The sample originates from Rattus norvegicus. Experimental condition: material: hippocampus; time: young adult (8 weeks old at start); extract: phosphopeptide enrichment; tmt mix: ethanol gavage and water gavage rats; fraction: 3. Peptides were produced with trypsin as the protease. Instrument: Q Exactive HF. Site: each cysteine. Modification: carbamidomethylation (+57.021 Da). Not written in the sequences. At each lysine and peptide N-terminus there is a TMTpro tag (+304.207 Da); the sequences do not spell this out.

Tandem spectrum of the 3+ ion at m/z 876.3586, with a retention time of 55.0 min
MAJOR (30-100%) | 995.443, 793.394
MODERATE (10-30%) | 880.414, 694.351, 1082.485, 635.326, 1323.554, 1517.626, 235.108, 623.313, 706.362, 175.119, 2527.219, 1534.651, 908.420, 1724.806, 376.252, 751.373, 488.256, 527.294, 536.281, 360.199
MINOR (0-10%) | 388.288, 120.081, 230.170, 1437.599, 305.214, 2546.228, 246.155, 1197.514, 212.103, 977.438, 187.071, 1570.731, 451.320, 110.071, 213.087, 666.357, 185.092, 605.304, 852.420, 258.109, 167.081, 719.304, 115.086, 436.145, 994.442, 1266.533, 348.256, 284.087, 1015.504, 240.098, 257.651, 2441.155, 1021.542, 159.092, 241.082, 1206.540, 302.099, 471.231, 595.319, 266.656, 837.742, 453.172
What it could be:
1) ACSAGEDPNGSDSS(ph)DSAFQNAR (55%)
2) ACSAGEDPNGS(ph)DSSDSAFQNAR (45%)
Protein: Prickle planar cell polarity protein 2 (Prickle2, A0ABK0LLG8); Location: 309-330; Protein's organism: Rattus norvegicus
Annotation, taking the likeliest candidate:
| m/z | ion |
|---|---|
| 995.443 | b7+ |
| 793.394 | y7+ |
| 880.414 | b6+ |
| 694.351 | b4+ |
| 635.326 | y5+ |
| 1323.554 | y13-H3PO4+ |
| 623.313 | b3+ |
| 706.362 | y6+ |
| 175.119 | y1+ |
| 1534.651 | b13-H2O+ |
| 908.420 | y8+ |
| 376.252 | b1+ |
| 751.373 | b5+ |
| 488.256 | y4+ |
| 536.281 | b2+ |
| 360.199 | y3+ |
| 120.081 | imm F |
| 1437.599 | y14-H3PO4+ |
| 305.214 | whole tag |
| 246.155 | y2+ |
| 212.103 | internal PN |
| 977.438 | b7-H2O+ |
| 187.071 | internal GE |
| 213.087 | internal DP |
| 666.357 | a4+ |
| 185.092 | internal DP-CO |
| 605.304 | b3-H2O+ |
| 852.420 | a6+ |
| 258.109 | internal AGE |
| 719.304 | y14-H3PO4++ |
| 1266.533 | y12-H3PO4+ |
| 348.256 | a1+ |
| 284.087 | internal GED-H2O |
| 240.098 | internal AGE-H2O |
| 1206.540 | b9+ |
| 302.099 | internal GED |
| 471.231 | y4-NH3+ |
| 595.319 | a3+ |